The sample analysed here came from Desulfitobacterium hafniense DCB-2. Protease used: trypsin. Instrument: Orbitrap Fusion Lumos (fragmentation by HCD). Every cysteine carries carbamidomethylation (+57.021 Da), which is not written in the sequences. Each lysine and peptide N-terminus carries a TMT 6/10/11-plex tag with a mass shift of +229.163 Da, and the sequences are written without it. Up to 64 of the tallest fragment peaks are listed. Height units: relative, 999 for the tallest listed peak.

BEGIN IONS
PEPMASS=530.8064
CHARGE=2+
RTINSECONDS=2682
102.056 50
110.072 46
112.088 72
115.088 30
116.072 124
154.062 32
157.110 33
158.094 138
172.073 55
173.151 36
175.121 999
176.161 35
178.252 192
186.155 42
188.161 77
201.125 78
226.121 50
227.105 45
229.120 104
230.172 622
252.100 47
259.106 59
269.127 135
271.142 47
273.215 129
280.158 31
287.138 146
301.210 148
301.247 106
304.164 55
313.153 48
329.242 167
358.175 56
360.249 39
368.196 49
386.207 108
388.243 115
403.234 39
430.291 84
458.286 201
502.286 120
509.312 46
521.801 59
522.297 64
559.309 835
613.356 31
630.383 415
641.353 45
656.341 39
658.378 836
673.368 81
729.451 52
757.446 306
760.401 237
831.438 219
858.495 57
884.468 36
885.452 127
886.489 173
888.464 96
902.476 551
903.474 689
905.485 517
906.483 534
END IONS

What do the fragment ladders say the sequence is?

Taking the precursor at m/z 530.8064 with its charge of 2+, we get a neutral mass of 1059.598 Da.

From a start of water plus a proton (19.018), the y ions read from the C-terminal end:
y1 175.121: +156.103 = R
y2 304.164: +129.043 = E
y3 403.234: +99.070 = V
y 673.368: +270.134 = a gap consistent with N + R
y 760.401: +87.033 = S
MH+ minus the last y ion: 300.20 = A with the terminal +229.16

Beginning at a proton (1.007), read the b ions from the N-terminus:
b1 301.210: +300.203 = A with the terminal +229.16
b2 388.243: +87.033 = S
b3 502.286: +114.043 = N
b4 559.309: +57.023 = G
b5 658.378: +99.069 = V
b6 757.446: +99.068 = V
b7 886.489: +129.043 = E
MH+ less water exceeds the last b ion by 156.11, corresponding to R

The peptide comes out as ASNGVVER, calculated mass 1059.588 Da.

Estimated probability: 0.99
Identified fragments:
102.056  immonium E
112.088  immonium R-NH3
157.110  y1-H2O
158.094  y1-NH3
172.073  int(NG)
175.121  y1
201.125  int(VE-CO)
229.120  int(VE)
230.172  tag ion
259.106  int(SNG)
271.142  int(NGV)
273.215  a1
287.138  y2-NH3
301.210  b1
304.164  y2
358.175  int(SNGV)
360.249  a2
386.207  y3-NH3
388.243  b2
403.234  y3
502.286  b3
521.801  precursor-H2O^2
522.297  precursor-NH3^2
559.309  b4
630.383  a5
641.353  b5-NH3
656.341  y6-NH3
658.378  b5
673.368  y6
729.451  a6
757.446  b6
760.401  y7
858.495  a7
886.489  b7